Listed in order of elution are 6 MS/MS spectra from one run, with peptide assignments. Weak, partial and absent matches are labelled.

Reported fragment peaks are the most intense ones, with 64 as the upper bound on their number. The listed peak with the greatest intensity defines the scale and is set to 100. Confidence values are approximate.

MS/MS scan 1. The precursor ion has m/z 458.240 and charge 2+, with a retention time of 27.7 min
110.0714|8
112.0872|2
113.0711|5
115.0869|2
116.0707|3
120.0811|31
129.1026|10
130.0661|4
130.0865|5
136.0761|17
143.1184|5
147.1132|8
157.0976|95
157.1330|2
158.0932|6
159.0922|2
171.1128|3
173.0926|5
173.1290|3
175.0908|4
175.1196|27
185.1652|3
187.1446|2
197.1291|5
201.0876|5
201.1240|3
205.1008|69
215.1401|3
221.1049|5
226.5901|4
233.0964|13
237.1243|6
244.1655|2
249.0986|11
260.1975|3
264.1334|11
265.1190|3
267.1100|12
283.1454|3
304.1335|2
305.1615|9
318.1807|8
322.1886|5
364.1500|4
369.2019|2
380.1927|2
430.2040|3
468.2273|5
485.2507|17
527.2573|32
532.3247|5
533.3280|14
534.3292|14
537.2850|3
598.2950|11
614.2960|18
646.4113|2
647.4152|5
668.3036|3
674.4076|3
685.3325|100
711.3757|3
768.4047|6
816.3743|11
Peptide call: FGLAPSAN(-17.03)R (prob. 0.70) or something else (prob. 0.30)
Precursor neutral mass: 914.465 Da
Annotated peaks:
112.0872: imm(R-17)
120.0811: imm(F)
158.0932: y1-17
175.1196: y1
205.1008: b2
264.1334: y5^2
318.1807: b3
430.2040: y4
527.2573: y5
598.2950: y6
711.3757: y7
768.4047: y8

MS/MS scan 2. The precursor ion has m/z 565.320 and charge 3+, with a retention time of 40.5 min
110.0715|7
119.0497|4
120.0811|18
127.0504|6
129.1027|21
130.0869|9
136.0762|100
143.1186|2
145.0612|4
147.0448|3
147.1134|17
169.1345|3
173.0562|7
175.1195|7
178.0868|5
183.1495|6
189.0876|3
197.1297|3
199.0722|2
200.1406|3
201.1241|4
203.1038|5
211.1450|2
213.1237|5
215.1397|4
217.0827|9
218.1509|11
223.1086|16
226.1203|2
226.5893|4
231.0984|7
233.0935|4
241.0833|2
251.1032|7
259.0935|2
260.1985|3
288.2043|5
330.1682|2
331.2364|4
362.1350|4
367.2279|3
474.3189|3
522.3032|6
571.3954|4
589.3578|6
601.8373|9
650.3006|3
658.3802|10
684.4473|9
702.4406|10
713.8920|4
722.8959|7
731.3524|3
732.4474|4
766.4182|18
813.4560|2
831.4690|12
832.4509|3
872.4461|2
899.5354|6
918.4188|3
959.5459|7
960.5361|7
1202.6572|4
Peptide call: KPVEATMEHVLVALR as its M+1 isotope (prob. 0.35) or something else (prob. 0.65)
Precursor neutral mass: 1692.938 Da (M+1 peak)
Annotated peaks:
110.0715: imm(H)
175.1195: y1
288.2043: y2
571.3954: y5

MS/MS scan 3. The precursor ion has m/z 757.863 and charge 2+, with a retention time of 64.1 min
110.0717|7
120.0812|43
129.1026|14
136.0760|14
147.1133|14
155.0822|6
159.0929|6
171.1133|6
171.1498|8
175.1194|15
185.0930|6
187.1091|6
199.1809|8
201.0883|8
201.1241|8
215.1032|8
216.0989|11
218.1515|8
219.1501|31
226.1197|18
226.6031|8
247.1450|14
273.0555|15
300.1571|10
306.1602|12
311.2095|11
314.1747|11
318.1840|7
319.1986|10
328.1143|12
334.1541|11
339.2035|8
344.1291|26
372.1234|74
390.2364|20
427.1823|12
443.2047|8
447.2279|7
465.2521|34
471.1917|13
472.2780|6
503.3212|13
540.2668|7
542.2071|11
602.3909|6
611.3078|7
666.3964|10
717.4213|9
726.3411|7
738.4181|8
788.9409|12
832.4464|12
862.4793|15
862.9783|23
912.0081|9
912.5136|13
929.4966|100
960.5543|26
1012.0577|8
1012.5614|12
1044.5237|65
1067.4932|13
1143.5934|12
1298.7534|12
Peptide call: C(+39.99)EVVDPDDVIATAK (prob. 0.75) or something else (prob. 0.25)
Precursor neutral mass: 1513.711 Da
Annotated peaks:
129.1026: y1-18
147.1133: y1
187.1091: int VD-28
201.1241: y2-17
215.1032: int VD
218.1515: y2
273.0555: b2
314.1747: int VVD
319.1986: y3
328.1143: int DPD
344.1291: a3
372.1234: b3
390.2364: y4
427.1823: int VDPD
465.2521: y9^2
471.1917: b4
503.3212: y5
540.2668: int PDDVI
602.3909: y6
611.3078: int PDDVIA
717.4213: y7
832.4464: y8
929.4966: y9
1044.5237: y10
1143.5934: y11

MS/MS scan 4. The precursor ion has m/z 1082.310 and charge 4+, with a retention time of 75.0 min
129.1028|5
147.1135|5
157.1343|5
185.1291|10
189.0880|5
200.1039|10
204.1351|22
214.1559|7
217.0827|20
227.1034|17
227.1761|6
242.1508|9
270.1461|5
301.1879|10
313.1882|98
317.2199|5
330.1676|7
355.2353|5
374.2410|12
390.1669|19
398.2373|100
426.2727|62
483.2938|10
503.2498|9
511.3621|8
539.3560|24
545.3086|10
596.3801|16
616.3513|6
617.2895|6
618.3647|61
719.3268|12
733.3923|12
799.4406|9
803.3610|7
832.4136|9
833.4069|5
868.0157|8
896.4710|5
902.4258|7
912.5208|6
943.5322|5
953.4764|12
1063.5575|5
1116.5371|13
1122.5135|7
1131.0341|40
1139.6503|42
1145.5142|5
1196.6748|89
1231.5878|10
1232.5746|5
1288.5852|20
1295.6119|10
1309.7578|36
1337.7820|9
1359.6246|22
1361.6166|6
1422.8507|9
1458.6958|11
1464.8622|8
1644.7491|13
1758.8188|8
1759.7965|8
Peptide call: LAGQLLSDLIDRNYFYLFDMPSFFTAKALNMC(+57.02)IPGGPK as its M+2 isotope (prob. 0.50) or LAGQLLSDLIDRN(+0.98)YFYLFDMPSFFTAKALNMC(+57.02)IPGGPK as its M+1 isotope (prob. 0.05) or LAGQLLSDLIDRNYFYLFDMPSFFTAKALN(+0.98)MC(+57.02)IPGGPK as its M+1 isotope (prob. 0.05) or something else (prob. 0.40)
A deamidated peptide is hard to tell from a heavier isotope of the unmodified one.
Precursor neutral mass: 4325.211 Da (M+2 peak)
Annotated peaks (best match):
129.1028: y1-18
147.1135: y1
157.1343: a2
185.1291: b2
214.1559: a3
242.1508: b3
301.1879: y3
483.2938: b5
596.3801: b6
1063.5575: b18-17^2

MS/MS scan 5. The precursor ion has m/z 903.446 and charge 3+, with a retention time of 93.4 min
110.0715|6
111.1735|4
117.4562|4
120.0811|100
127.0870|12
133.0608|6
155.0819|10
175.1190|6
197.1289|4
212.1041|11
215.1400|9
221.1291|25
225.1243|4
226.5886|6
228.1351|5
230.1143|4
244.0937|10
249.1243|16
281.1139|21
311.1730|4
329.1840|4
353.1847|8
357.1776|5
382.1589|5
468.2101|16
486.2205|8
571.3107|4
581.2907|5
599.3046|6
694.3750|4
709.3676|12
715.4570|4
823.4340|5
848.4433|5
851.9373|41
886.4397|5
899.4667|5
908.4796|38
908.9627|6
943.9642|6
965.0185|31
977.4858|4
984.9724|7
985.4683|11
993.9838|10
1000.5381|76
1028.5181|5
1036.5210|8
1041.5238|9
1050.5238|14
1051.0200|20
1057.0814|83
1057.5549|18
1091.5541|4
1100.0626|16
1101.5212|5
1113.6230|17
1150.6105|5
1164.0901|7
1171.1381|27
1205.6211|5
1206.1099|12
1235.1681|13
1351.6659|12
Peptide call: GPFENLLQHLSDPWHNTIVQTFN(+0.98) (prob. 0.75) or something else (prob. 0.25)
Precursor neutral mass: 2707.316 Da
Annotated peaks:
110.0715: imm(H)
120.0811: imm(F)
127.0870: a2
155.0819: b2
281.1139: y2
311.1730: int NTI-18
329.1840: int NTI
357.1776: int ENL
382.1589: y3
823.4340: y7
886.4397: b15^2
899.4667: b8
984.9724: b17-18^2
985.4683: b17-17^2
993.9838: b17^2
1036.5210: b9
1041.5238: b18-18^2
1050.5238: b18^2
1051.0200: b18^2 13C
1091.5541: b19-17^2
1100.0626: b19^2
1164.0901: b20^2
1205.6211: b21-18^2
1206.1099: b21-17^2
1351.6659: b12

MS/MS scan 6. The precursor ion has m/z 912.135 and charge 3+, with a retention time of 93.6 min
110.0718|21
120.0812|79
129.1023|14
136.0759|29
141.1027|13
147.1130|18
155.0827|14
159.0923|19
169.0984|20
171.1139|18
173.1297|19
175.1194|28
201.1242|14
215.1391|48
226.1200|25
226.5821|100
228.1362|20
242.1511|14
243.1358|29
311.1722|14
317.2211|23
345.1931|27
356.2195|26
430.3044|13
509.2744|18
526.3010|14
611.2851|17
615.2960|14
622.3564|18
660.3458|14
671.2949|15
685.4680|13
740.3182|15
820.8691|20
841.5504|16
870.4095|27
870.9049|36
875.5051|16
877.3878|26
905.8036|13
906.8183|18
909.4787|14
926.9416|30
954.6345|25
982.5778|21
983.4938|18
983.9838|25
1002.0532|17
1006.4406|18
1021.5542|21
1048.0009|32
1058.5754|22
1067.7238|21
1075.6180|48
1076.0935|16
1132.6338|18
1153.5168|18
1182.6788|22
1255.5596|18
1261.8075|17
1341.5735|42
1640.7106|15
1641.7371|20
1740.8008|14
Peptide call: LGLQNIEIIVADISTFEHEGTYDR as its M+1 isotope (prob. 0.99)
Molecular formula: C121H189N31O41 | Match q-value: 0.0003 | Precursor neutral mass: 2733.383 Da (M+1 peak) | Order not shown by the fragments: L1-G2, L3-N5, A11-I13, S14-T15, G20-D23
Annotated peaks:
110.0718: imm(H)
120.0812: imm(F)
136.0759: imm(Y)
171.1139: b2
175.1194: y1
356.2195: int IEI
509.2744: b5-17
526.3010: b5
611.2851: y5
622.3564: b6-17
671.2949: y11^2
740.3182: y6
820.8691: y14^2
870.4095: y15^2
870.9049: y15^2 13C
877.3878: y7
905.8036: p-18^3
926.9416: y16^2
983.4938: y17^2
1006.4406: y8
1048.0009: y18^2
1153.5168: y9
1341.5735: y11
1640.7106: y14

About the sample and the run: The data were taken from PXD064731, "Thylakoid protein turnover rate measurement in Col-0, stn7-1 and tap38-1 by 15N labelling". The sample originates from Arabidopsis thaliana. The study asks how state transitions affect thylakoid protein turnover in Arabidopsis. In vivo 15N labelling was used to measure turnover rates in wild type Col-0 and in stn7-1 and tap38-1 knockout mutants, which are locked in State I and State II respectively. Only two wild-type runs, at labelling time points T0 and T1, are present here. Thylakoid proteins reduced (TCEP), alkylated (iodoacetamide), trypsin in-solution digest, C18 desalting; nano-LC (Ultimate 3000, PepMap C18) on Orbitrap Exploris 240 with a long acetonitrile gradient; 15N metabolic labelling for turnover. Recorded for this sample: strain: Col-0; genotype: wild type; treatment: 15N metabolic labelling. The peptides result from digestion with trypsin. Fragmentation: HCD; instrument: Orbitrap Exploris 240.